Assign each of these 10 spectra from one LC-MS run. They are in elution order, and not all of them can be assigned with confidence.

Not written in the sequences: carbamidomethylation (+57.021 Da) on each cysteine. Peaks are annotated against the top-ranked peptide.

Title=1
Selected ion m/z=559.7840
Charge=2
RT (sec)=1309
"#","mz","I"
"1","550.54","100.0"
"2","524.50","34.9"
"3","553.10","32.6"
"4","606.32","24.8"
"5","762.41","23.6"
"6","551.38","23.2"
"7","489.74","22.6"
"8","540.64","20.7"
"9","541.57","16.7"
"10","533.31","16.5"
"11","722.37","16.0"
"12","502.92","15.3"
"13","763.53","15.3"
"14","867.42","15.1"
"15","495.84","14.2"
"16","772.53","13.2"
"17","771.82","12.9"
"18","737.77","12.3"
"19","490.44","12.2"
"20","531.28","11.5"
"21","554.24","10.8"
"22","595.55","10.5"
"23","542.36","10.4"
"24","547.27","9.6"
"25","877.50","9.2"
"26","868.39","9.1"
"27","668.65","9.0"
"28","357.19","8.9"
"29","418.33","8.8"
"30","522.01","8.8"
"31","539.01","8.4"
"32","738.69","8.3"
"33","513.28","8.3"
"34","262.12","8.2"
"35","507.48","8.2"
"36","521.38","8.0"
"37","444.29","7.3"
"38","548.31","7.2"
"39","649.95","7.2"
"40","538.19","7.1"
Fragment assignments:
357.19: b4
513.28: b6
550.54: parent-H2O++
606.32: y5
762.41: y7
772.53: b8
877.50: y8
Candidates, best first: {"LGADGVQMATR": "99%"}

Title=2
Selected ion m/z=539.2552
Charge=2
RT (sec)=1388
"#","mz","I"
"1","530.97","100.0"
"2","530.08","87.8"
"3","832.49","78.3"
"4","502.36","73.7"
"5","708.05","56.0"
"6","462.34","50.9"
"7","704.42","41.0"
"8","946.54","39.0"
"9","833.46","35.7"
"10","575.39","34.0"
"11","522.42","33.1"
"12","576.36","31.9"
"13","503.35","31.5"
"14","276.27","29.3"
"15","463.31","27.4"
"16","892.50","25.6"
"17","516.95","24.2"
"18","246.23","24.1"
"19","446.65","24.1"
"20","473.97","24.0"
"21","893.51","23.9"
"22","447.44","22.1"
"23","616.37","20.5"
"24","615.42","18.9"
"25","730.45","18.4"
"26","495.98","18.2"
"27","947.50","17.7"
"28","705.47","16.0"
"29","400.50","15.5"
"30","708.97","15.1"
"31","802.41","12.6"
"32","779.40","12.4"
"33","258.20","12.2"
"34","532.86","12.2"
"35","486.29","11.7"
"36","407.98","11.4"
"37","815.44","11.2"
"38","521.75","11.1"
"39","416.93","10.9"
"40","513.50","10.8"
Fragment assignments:
246.23: b2
258.20: y2-H2O
276.27: y2
407.98: y6-H2O++
416.93: y6++
462.34: y3
473.97: y7++
486.29: b4-NH3
530.08: parent-H2O++
575.39: y4
616.37: b5
704.42: y5
705.47: y5 13C
802.41: b6
815.44: y6-NH3
832.49: y6
833.46: y6 13C
946.54: y7
947.50: y7 13C
Candidates, best first: {"MNQELWEK": "99%"}

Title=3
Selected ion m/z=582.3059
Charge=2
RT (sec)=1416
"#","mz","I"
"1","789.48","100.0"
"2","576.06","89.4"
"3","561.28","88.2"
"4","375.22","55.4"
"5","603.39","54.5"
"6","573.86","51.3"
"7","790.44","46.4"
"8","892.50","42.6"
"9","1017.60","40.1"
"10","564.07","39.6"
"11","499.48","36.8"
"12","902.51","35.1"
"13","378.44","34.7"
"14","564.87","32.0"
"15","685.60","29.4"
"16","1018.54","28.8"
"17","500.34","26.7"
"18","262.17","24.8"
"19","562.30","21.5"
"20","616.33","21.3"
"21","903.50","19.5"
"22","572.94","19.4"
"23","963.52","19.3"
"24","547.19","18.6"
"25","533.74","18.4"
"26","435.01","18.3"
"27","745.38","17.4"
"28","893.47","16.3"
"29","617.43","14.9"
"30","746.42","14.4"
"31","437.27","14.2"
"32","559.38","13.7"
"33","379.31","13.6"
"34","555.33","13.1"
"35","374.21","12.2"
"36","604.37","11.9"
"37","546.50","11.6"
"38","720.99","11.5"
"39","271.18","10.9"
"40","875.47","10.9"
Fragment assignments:
262.17: y2
375.22: y3 or b3
561.28: b5
562.30: b5 13C
603.39: y5
604.37: y5 13C
789.48: y7
790.44: y7 13C
902.51: b8
903.50: b8 13C
1017.60: b9
1018.54: b9 13C
Candidates, best first: {"RFAADLDIDK": "99%"}

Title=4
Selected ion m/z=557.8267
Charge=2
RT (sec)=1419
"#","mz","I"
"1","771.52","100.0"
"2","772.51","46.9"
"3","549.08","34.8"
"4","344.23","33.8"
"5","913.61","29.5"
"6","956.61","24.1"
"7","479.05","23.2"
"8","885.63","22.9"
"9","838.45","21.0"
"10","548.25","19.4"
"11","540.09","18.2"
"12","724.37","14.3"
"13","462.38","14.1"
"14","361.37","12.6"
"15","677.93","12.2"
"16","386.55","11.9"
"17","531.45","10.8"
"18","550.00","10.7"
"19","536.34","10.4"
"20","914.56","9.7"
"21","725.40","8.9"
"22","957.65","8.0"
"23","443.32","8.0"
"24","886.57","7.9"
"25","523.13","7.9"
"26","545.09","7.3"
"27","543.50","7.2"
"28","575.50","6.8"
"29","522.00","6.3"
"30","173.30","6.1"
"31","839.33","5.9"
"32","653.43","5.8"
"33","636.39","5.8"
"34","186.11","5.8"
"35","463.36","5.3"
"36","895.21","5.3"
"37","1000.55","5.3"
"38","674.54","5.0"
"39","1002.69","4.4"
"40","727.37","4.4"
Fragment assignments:
344.23: b4
361.37: y3
386.55: y7++
443.32: y8++
462.38: y4
463.36: y4 13C
479.05: y9++
549.08: parent-H2O++
575.50: y5
636.39: b7-NH3
653.43: b7
674.54: y6
771.52: y7
772.51: y7 13C
838.45: b9-NH3
839.33: b9-NH3 13C
885.63: y8
886.57: y8 13C
956.61: y9
957.65: y9 13C
Candidates, best first: {"SAANPVLTTIK": "99%"}

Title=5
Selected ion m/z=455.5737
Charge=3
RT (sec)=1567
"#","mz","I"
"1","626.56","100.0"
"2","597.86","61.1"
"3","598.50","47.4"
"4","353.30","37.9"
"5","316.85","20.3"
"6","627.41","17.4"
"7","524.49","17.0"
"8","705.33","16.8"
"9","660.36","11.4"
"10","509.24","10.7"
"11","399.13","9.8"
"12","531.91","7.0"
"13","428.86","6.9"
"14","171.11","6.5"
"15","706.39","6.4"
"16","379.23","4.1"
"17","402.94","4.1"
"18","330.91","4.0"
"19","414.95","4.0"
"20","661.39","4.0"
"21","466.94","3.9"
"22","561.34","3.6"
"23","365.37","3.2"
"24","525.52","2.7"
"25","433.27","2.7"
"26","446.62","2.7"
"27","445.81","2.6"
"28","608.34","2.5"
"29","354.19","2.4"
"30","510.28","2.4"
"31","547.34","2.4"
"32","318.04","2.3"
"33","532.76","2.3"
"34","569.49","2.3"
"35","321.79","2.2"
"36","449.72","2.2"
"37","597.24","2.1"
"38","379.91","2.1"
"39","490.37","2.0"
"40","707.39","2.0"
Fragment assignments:
171.11: b2
353.30: y6++
379.23: b7++
399.13: y10+++
402.94: y7++
428.86: b8++
433.27: b4
466.94: y8++
509.24: y4
510.28: y4 13C
524.49: y9++
561.34: b5
597.86: y10++
608.34: y5
626.56: y11++
660.36: b6
661.39: b6 13C
705.33: y6
706.39: y6 13C
Candidates, best first: {"LGFDKVPVCMAK": "99%"}

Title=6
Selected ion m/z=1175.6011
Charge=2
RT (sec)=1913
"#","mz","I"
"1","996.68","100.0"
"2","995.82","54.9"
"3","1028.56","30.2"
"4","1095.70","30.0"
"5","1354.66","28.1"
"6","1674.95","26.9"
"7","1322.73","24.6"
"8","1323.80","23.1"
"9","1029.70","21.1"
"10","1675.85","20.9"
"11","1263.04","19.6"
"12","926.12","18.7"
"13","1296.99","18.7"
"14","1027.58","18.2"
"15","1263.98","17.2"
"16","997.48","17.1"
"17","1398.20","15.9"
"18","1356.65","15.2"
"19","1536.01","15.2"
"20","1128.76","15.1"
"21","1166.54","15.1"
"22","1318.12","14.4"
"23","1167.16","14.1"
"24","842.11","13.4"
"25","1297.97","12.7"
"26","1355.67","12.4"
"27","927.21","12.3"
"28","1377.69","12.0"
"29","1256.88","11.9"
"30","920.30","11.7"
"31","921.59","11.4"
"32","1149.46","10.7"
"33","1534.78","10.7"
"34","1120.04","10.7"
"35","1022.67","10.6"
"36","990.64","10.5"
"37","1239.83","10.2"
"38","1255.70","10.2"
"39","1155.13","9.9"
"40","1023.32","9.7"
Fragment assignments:
996.68: b8
1028.56: y9
1029.70: y9 13C
1095.70: b9
1166.54: parent-H2O++
1255.70: y11
1322.73: b11
1323.80: b11 13C
1354.66: y12
1355.67: y12 13C
Candidates, best first: {"HMEDQILEVQVPVQEVVETK": "60%"}

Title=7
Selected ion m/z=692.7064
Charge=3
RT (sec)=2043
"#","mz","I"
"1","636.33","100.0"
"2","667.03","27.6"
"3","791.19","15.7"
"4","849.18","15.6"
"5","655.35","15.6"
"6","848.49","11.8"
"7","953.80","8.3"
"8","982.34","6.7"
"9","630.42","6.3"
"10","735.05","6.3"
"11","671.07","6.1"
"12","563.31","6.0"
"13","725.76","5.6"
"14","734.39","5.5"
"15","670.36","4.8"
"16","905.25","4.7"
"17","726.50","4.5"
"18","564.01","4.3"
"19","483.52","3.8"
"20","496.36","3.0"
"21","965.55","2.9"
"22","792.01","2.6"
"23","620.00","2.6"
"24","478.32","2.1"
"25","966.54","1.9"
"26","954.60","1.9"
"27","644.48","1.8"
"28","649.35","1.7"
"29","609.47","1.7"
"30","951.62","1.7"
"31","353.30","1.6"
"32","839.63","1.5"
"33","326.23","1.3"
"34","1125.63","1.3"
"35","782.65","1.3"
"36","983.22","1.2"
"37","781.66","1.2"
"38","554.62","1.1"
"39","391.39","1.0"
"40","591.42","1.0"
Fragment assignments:
478.32: b5-H2O
483.52: y8++
496.36: b5
563.31: y9++
620.00: y10++
636.33: y16+++
655.35: y17+++
670.36: y11++
734.39: y12++
791.19: y13++
848.49: y14++
905.25: y15++
953.80: y16++
965.55: y8
966.54: y8 13C
982.34: y17++
Candidates, best first: {"LGPLDIQTICPSHGLIWR": "99%"}

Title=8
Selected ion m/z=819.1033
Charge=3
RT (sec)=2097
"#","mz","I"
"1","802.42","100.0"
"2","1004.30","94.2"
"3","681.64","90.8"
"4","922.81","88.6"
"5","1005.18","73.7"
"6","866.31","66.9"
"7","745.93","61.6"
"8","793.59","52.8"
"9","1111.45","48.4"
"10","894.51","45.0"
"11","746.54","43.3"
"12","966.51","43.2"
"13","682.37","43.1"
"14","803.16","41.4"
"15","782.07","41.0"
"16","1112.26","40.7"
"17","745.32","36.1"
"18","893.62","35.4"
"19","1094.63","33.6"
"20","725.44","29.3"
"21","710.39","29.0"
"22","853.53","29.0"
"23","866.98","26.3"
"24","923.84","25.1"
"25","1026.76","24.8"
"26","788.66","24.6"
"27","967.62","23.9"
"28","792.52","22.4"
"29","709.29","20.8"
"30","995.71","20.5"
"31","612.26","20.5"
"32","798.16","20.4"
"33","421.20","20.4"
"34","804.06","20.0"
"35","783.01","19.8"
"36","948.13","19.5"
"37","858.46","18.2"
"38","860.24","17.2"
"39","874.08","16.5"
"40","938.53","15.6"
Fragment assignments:
612.26: b5
681.64: y13++
725.44: b6
745.32: y14++
782.07: b14++
802.42: y15++
853.53: b7
866.31: y16++
874.08: b16++
893.62: y8
922.81: y17++
938.53: a8 or b17-H2O++
966.51: b8
967.62: b8 13C
1004.30: y18++
1094.63: b9
1111.45: y20++
Candidates, best first: {"YADVYLQIKPGTNVALFNGLMK": "90%"}

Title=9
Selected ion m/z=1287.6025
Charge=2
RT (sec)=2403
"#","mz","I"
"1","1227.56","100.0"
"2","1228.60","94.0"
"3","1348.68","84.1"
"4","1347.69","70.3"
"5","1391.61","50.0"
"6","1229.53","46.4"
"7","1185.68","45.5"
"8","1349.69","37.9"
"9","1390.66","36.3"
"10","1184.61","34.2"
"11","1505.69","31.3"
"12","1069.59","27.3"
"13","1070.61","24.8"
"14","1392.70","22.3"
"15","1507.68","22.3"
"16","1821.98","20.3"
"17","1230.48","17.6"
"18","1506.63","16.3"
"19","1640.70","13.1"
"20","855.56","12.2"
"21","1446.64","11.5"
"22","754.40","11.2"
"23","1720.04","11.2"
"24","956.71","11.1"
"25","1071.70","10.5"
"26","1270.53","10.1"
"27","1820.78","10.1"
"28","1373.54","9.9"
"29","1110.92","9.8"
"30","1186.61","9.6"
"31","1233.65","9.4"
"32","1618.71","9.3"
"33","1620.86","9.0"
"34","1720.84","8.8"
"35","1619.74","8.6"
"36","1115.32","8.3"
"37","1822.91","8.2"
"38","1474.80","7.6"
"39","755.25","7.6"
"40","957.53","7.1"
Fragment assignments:
754.40: y6
855.56: y7
956.71: b8
957.53: b8 13C
1069.59: b9
1184.61: b10
1227.56: y10
1228.60: y10 13C
1347.69: b11
1373.54: y11-NH3
1390.66: y11
1505.69: y12
1506.63: y12 13C
1618.71: y13
1619.74: y13 13C
1820.78: b15
Candidates, best first: {"LDDELKELLDYPCDTPYFTQV": "90%"}

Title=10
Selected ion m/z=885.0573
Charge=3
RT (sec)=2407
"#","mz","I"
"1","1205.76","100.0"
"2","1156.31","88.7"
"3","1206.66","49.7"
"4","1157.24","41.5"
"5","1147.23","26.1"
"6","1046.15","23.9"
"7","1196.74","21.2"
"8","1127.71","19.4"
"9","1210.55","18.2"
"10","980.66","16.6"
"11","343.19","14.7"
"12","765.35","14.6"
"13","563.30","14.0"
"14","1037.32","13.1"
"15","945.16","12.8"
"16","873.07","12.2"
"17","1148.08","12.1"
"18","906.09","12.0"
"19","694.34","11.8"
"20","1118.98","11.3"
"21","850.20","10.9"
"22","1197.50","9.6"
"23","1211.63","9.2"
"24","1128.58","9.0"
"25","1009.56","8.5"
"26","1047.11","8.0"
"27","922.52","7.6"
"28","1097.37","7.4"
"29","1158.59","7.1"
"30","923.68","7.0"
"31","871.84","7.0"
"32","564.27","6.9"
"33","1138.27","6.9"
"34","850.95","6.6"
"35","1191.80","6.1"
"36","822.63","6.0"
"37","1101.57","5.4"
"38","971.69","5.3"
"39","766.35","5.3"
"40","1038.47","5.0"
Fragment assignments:
343.19: y3
563.30: y5
564.27: y5 13C
694.34: y6
765.35: b7
766.35: b7 13C
922.52: y8
945.16: y18++
980.66: b19++
1009.56: y9
1046.15: b20++
1097.37: b11
1127.71: b21++
1147.23: b22-H2O++
1156.31: b22++ or y10
1158.59: y22-H2O++
1196.74: b23-H2O++
1205.76: b23++
1210.55: b12
1211.63: b12 13C
Candidates, best first: {"TSMSDGWGGSMIGTEFSDIMYGVPK": "90%"}

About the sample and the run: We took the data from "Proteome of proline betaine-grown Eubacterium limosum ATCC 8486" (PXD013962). Sample source (organism): Eubacterium limosum. Sample conditions: strain: ATCC 8486; material: cells; medium: defined medium with 50 mM proline betaine; treatment: growth substrate proline betaine. Proteins were digested with trypsin. What were the spectra measured on? Orbitrap Fusion. Fragment masses are of low resolution, good to about 0.5 m/z.